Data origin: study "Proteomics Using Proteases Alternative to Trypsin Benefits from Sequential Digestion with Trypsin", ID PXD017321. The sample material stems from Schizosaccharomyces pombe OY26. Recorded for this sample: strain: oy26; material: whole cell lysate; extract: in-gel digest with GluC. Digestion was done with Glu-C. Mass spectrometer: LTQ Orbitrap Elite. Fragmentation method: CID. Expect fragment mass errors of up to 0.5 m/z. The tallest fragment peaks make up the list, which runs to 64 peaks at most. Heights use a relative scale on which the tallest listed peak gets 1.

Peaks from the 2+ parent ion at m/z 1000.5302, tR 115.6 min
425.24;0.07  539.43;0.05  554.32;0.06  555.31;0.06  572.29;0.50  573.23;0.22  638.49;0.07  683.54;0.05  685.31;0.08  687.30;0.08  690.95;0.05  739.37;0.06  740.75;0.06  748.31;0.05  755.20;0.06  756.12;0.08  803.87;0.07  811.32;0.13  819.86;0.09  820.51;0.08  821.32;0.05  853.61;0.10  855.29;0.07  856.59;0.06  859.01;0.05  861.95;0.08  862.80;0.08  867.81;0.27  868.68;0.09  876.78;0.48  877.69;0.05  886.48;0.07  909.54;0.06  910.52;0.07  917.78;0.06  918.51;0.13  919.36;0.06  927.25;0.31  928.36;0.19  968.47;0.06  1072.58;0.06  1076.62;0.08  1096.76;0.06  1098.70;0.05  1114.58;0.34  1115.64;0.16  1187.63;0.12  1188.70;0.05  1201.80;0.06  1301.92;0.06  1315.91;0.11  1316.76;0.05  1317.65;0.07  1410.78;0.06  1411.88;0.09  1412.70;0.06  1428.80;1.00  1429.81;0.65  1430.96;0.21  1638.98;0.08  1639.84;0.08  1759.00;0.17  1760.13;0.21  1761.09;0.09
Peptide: KIPTGWNMSVSNLPLLTE - 99%
Modified residues: none | Molecular formula: C90H146N22O27S | Mass error: +0.5 ppm | Explained intensity: 63% | Cleavages seen: 10 of 17 | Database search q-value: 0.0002 | Source protein: Probable ubiquitin carboxyl-terminal hydrolase 12 (ubp12, O60079) | Residues: 700-717 | Measured neutral mass: 1999.046 Da | Order not shown by the fragments: K1-I2, P3-W6, N7-M8, S9-V10, P14-L15
Peak annotations: y5 572.29 | y6 +L 685.31 | y8 +SN 886.48 | y10 +SV 1072.58 | y12 +NM 1317.65 | y16 1759.00 | b6 683.54 | b10 1114.58 | b11 +S 1201.80 | b12 +N 1315.91 | b13 +L 1428.80 | b15 +PL 1638.98 | b16++ +L 876.78 | b17++ +T 927.25 | y5-H2O 554.32 | y9-NH3 968.47 | b8-H2O 910.52 | b10-H2O 1096.76 | b13-H2O 1410.78 | b13-NH3 1411.88 | y5 isotope 573.23 | b10 isotope 1115.64 | b12 isotope 1316.76 | b13-NH3 isotope 1412.70 | b13 isotope 1429.81 | b15 isotope 1639.84 | y16 isotope 1760.13